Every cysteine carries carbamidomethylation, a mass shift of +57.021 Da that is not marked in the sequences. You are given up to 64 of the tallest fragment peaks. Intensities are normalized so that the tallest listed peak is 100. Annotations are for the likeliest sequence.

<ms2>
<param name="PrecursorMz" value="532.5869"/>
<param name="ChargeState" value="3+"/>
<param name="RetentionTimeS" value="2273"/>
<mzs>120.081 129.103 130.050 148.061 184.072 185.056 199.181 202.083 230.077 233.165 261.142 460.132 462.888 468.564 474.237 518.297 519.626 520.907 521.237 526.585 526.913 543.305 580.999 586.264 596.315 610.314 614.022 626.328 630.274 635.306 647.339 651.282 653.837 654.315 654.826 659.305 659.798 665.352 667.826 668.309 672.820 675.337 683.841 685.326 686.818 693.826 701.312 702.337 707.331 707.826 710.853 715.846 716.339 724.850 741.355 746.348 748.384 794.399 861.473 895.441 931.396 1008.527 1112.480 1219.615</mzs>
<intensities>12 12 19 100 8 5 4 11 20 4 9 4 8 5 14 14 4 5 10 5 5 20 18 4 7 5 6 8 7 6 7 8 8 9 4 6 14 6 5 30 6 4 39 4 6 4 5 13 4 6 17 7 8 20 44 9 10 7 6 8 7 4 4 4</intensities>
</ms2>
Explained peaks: y(1) +E 148.061, y(2) +I 261.142, y(5) +KEF 665.352, y(6) +E 794.399, y(7) +T 895.441, y(8) +L 1008.527, y(10)^2+ +DK 626.328, y(11)^2+ +D 683.841, y(12)^2+ +D 741.355, b(2) +ND 230.077, b(4) +DD 460.132, b(6) +KL 701.312, b(8) +TE 931.396, b(11)^2+ +KEF 668.309, b(12)^2+ +I 724.850, y(1)-18 130.050, y(5)-18 647.339, b(10)-17^2+ 586.264, b(11)-18^2+ 659.305, b(11)-17^2+ 659.798, b(12)-18^2+ 715.846, b(12)-17^2+ 716.339, a(2) 202.083, p-18^3+ 526.585, p-17^3+ 526.913, internal KEFI 518.297, imm(F) 120.081
Leading candidate: NDDDKLTEKEFIE (99%)
Molecular formula: C68H106N16O28; Explained intensity: 60%; Source protein: Recoverin (RCVRN, P35243); Position in protein: 162-174; Taxon: Homo sapiens; Precursor neutral mass: 1594.739 Da; Stretches of unproven order: K9-F11

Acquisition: The sample was obtained from Homo sapiens. The data were collected using HCD fragmentation.